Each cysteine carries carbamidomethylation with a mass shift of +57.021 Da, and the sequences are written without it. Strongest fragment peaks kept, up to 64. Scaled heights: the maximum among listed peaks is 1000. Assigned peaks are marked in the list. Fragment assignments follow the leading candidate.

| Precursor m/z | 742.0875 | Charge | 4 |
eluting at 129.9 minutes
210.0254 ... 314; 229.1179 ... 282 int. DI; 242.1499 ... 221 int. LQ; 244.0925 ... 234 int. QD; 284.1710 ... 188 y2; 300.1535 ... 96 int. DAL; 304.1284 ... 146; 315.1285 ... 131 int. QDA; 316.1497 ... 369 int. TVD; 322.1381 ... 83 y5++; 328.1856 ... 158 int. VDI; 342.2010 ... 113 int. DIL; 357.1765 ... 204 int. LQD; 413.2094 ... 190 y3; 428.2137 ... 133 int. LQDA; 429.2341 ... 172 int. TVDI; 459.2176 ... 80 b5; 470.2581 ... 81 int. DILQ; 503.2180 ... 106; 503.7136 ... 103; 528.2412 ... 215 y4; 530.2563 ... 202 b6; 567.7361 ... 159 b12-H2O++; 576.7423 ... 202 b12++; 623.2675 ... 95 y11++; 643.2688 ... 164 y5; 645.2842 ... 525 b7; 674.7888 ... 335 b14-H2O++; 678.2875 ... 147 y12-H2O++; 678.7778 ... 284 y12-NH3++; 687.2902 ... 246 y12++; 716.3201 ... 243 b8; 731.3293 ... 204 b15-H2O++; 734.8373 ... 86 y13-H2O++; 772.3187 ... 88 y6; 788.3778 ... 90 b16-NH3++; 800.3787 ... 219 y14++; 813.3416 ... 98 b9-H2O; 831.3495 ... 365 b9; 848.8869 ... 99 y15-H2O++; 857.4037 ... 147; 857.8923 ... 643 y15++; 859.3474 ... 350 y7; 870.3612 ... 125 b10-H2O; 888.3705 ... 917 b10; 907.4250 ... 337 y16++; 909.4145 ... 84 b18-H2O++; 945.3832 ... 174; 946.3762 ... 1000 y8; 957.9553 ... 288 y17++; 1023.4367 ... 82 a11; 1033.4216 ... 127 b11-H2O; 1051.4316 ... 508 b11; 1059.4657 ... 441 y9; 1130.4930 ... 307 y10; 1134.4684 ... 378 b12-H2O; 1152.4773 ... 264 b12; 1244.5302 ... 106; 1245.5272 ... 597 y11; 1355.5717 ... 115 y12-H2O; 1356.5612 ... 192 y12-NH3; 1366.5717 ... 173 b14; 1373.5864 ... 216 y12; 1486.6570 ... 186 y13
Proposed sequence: KASDGADADGYTVDILQDALSSEDN[Deamidated]EKH 0.98
Formula: C122H189N33O53
Calculated monoisotopic mass: 2964.3108 Da
Mass error: +3.4 ppm
Share of listed intensity explained: 93%
Bond coverage: 22 of 27
Species: Trypanosoma cruzi
Neutral mass: 2964.321 Da

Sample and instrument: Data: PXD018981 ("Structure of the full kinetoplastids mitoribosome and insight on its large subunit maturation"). Organisms in this study: Leishmania tarentolae and Trypanosoma cruzi cruzi. Digestion protease: trypsin. Instrument = Q Exactive.